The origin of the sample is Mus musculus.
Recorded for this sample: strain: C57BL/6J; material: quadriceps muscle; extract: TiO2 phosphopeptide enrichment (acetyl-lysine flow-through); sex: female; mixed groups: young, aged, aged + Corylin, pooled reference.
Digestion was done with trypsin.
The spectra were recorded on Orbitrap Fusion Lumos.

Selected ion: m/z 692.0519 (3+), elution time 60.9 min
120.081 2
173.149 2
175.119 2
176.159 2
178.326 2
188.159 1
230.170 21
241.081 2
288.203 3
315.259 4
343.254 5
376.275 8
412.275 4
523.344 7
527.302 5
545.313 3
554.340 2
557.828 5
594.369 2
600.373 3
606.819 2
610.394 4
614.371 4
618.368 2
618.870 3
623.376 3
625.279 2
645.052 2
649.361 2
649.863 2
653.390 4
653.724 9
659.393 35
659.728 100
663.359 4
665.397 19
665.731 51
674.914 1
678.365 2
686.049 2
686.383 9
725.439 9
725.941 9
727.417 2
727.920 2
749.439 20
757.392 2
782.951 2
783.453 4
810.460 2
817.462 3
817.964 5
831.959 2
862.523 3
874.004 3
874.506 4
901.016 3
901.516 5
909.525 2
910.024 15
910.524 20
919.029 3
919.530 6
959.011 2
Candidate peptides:
1) [TMT6plex]-IS[Phospho]DTEK[TMT6plex]LPEFK[TMT6plex] (confidence 0.99)
Chemical formula: C83[13C]12H156N16[15N]3O29P
Error: -1.4 ppm
Cleavages seen: 9 of 10
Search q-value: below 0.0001
From protein: Phosphorylase b kinase regulatory subunit beta (Phkb, Q7TSH2)
Protein positions: 665-675
Organism: Mus musculus
Neutral mass: 2073.134 Da
Fragment matches: 120.081: imm. F, 230.170: cleaved tag, 315.259: a1, 343.254: b1, 376.275: y1, 412.275: b2-98, 523.344: y2, 527.302: b3-98, 557.828: b6-98^2, 606.819: b6^2, 610.394: y6^2, 614.371: b7-98^2, 625.279: b3, 659.393: precursor-98^3, 663.359: b7^2, 674.914: y7^2, 686.049: precursor-18^3, 686.383: precursor-17^3, 725.439: y8^2, 725.941: y8^2+i, 727.417: b9-98^2, 727.920: b9-98^2+i, 749.439: y4, 757.392: b5-98, 782.951: y9^2, 783.453: y9^2+i, 817.462: y10-98^2, 817.964: y10-98^2+i, 862.523: y5